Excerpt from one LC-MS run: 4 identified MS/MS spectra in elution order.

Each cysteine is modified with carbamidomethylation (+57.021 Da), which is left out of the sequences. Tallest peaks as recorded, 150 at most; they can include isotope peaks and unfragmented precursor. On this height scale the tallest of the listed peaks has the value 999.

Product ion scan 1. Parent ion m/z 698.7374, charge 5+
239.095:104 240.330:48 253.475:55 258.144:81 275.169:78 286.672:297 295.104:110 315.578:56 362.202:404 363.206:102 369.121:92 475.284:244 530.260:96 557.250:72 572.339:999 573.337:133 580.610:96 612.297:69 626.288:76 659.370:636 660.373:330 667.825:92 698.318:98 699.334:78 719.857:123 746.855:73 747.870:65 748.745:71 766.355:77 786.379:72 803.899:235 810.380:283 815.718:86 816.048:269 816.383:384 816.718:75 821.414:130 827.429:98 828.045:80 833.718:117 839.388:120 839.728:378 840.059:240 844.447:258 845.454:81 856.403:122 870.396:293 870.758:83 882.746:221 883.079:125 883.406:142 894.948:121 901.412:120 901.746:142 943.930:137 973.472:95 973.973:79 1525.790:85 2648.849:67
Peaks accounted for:
y5 572.339
y6 659.370
y3 362.202
b23+++ M+2 816.383
b24+++ M+1 839.728
y6 M+1 660.373
y5++ 286.672
b23+++ M+1 816.048
y8 844.447
y4 475.284
b24+++ M+2 840.059
y5 M+1 573.337
b8 901.412
b24+++ 839.388
y3 M+1 363.206
y8-NH3 827.429
b18++ 973.472
b23+++ 815.718
y2-NH3 258.144
y8 M+1 845.454
b18++ M+1 973.973
y2 275.169
b12++ 626.288
b23+++ M+3 816.718
b14++ 746.855
b7 786.379
Peptide: AQQNTDKDAAAHLQTSHKPSAEDAEGQSPLSQK as its M+1 isotope, very likely
Calculated mass: 3487.6564 Da
Protein's organism: Homo sapiens
Order not fixed by the main ion series: A1-K7, A9-H12, L13-Q14, T15-K18, P19-D23, G26-Q27, Q32-K33

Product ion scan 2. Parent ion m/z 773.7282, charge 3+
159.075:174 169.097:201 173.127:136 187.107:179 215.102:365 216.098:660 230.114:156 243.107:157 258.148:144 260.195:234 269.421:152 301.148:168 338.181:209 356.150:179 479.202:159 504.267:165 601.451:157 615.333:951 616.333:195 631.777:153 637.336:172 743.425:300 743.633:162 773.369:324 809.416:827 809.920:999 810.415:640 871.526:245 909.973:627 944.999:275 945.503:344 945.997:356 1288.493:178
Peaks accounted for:
y14++ M+1 809.920
y5 615.333
y14++ 809.416
y14++ M+2 810.415
b2 215.102
y17++ M+2 945.997
y17++ M+1 945.503
y6 743.425
y17++ 944.999
y7 871.526
y2 260.195
y5 M+1 616.333
a2 187.107
Peptide: VDSQASITQDSDSIKKPEEIK as its M+1 isotope, very likely
Calculated mass: 2317.1649 Da
Protein's organism: Homo sapiens
Order not fixed by the main ion series: V1-D2, S3-Q4, A5-I7, T8-I14, P17-E19, I20-K21

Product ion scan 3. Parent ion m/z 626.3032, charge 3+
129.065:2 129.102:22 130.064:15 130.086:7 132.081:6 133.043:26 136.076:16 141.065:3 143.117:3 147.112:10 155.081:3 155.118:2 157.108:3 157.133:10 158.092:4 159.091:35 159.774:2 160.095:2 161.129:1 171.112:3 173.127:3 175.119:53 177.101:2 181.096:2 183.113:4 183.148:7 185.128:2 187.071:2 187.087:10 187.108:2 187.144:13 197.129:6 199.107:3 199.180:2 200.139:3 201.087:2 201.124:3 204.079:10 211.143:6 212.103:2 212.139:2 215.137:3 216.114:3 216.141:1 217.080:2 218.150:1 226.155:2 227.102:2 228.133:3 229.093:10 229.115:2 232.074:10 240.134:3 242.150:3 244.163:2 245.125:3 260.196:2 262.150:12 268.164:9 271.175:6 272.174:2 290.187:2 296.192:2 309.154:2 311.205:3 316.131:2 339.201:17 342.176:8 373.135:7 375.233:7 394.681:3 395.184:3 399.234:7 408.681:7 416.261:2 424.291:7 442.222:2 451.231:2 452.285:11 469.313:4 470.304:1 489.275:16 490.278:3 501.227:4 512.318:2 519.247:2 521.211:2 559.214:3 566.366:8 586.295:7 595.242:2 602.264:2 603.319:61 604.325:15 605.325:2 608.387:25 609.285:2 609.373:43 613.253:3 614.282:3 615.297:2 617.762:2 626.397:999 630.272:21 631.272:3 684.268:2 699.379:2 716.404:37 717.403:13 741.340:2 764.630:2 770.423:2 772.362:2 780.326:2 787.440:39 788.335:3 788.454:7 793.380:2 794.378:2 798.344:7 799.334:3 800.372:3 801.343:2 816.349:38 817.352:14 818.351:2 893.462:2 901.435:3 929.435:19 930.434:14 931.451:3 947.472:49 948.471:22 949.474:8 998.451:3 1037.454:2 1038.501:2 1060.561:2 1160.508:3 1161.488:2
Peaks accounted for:
y5 603.319
y1 175.119
y8 947.472
y7 787.440
b6 816.349
y6 716.404
imm(W) 159.091
imm(C(cam)) 133.043
y8 M+1 948.471
b5 630.272
b7 929.435
y4 489.275
y5 M+1 604.325
b7 M+1 930.434
b6 M+1 817.352
y6 M+1 717.403
y2 262.150
NN internal 229.093
CA internal 232.074
AI-CO internal 157.133
CA-CO internal 204.079
y8 M+2 949.474
INN internal 342.176
y5-NH3 586.295
y3 375.233
ENE internal 373.135
b6-H2O 798.344
b6++ 408.681
IS-H2O internal 183.113
y1-NH3 158.092
b4 501.227
b5-NH3 613.253
IN internal 228.133
NEEW internal 559.214
b9 1160.508
IN-CO internal 200.139
b5 M+1 631.272
b2-H2O 240.134
y2-NH3 245.125
y4 M+1 490.278
IS internal 201.124
a7 901.435
IS-CO internal 173.127
y1-H2O 157.108
y7-NH3 770.423
b6 M+2 818.351
y9 1060.561
AI internal 185.128
y6-NH3 699.379
y5 M+2 605.325
imm(W) M+1 160.095
EW internal 316.131
Peptide: KENEEWICAINNISR as its M+1 isotope, very likely
Calculated mass: 1874.8945 Da
Protein's organism: Homo sapiens
Order not fixed by the main ion series: K1-E4

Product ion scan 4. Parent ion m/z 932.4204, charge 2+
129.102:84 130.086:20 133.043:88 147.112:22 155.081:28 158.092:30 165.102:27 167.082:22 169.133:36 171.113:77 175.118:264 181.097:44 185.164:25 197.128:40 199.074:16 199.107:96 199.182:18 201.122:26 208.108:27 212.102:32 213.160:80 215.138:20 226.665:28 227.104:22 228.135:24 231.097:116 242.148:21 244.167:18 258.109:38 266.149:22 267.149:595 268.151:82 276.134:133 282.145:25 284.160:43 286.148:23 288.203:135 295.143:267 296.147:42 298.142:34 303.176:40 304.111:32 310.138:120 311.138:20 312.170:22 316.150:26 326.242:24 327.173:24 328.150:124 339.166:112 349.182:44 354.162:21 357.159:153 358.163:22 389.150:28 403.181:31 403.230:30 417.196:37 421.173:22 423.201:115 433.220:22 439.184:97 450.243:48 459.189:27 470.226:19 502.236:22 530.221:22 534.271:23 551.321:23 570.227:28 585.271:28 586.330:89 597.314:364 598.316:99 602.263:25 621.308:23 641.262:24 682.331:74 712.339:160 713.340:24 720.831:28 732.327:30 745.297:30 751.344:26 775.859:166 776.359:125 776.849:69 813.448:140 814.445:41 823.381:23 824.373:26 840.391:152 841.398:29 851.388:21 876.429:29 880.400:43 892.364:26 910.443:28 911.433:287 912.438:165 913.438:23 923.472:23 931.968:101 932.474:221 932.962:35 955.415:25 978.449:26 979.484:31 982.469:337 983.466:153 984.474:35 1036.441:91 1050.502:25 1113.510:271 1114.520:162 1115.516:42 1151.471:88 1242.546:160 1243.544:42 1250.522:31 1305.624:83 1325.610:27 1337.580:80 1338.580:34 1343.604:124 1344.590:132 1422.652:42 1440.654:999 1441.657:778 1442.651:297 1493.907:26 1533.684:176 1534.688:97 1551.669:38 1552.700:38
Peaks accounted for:
y12 1440.654
y12 M+1 1441.657
a2 267.149
y4 597.314
y8 982.469
y12 M+2 1442.651
y7 911.433
y9 1113.510
b2 295.143
y1 175.118
y13-H2O++ 775.859
y7 M+1 912.438
y9 M+1 1114.520
y10 1242.546
y5 712.339
y8 M+1 983.466
y6 840.391
FQ internal 276.134
y13-H2O++ M+1 776.359
y11 1343.604
PTE internal 328.150
PTE-H2O internal 310.138
TE internal 231.097
b3 423.201
y4 M+1 598.316
PT internal 199.107
a2 M+1 268.151
PT-CO internal 171.113
y3 450.243
PT-H2O internal 181.097
y12-H2O 1422.652
y10 M+1 1243.544
b2 M+1 296.147
y9 M+2 1115.516
y2 303.176
y13-NH3 1551.669
y8 M+2 984.474
y1-NH3 158.092
b6-H2O 732.327
y6 M+1 841.398
y12++ 720.831
PTEM internal 459.189
y5 M+1 713.340
b5 621.308
y7 M+2 913.438
y2-NH3 286.148
y3-NH3 433.220
Peptide: FFQPTEMAAQDFFQR as its M+1 isotope, very likely
Calculated mass: 1861.8458 Da
Protein's organism: Homo sapiens
Order not fixed by the main ion series: none

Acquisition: Species sampled: Homo sapiens. Sample conditions: clinical group: rheumatoid arthritis; material: CD8+ T cells; treatment: tocilizumab; time: 4 months; method: LC-MS/MS Q Exactive. Cleaved with trypsin. Precursor fragmentation: HCD.